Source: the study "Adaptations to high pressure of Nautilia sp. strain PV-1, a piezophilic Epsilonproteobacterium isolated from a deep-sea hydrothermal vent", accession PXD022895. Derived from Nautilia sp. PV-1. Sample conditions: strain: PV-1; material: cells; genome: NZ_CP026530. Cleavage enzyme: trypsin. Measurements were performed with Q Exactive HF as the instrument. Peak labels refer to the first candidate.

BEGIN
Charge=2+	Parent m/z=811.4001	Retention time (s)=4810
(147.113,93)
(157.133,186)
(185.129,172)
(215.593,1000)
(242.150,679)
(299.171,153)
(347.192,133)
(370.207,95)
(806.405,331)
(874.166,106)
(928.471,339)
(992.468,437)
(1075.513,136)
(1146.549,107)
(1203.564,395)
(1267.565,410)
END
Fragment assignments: y(1) at 147.113, a(2) at 157.133, b(2) at 185.129, b(3) at 242.150, internal-GLGA at 299.171, y(3) at 347.192, y(7) at 806.405, y(9)-CH4SO at 928.471, y(9) at 992.468, y(10)-CH4SO at 1075.513, y(11)-CH4SO at 1146.549, y(12)-CH4SO at 1203.564, y(12) at 1267.565
Interpretation: AIGLGAM(ox)GEAQM(ox)LAEK
Certainty: 90%
Mods: oxidation on M7 and oxidation on M12 | Elemental formula: C67H116N18O24S2 | Monoisotopic mass: 1620.7851 Da | Precursor error: +0.3 ppm | Intensity explained: 75% | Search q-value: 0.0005 | Order not fixed by the main ion series: A1-I2, G5-M7, G8-E9, A10-L13, A14-E15